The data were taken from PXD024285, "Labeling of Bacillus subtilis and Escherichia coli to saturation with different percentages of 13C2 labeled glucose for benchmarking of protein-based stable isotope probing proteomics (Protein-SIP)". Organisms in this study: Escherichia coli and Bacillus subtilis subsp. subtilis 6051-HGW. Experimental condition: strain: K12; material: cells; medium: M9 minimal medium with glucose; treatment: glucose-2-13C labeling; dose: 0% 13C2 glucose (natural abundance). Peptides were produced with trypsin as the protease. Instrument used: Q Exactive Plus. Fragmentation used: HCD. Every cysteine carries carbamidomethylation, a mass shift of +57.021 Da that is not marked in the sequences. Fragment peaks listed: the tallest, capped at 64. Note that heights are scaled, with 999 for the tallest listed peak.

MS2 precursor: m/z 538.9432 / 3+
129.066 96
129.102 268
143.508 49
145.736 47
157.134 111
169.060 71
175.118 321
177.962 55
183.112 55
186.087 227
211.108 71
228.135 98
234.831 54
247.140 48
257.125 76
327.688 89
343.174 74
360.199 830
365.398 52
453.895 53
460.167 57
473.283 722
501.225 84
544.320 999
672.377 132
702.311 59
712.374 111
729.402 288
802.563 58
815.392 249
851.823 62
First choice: INSAKDDAAGQAIANR [0.99]
Modified residues: none | Mass error: -2.7 ppm | Share of listed intensity explained: 77% | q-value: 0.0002 | Precursor neutral mass: 1613.808 Da | Residues whose order the peaks leave open: I1-N2, S3-A8, A14-N15
Fragment matches: 129.066 int(AG) | 175.118 y1 | 186.087 int(GQ) | 211.108 b2-NH3 | 228.135 b2 | 257.125 int(AGQ) | 343.174 y3-NH3 | 360.199 y3 | 473.283 y4 | 544.320 y5 | 672.377 y6 | 712.374 y7-NH3 | 729.402 y7 | 815.392 b8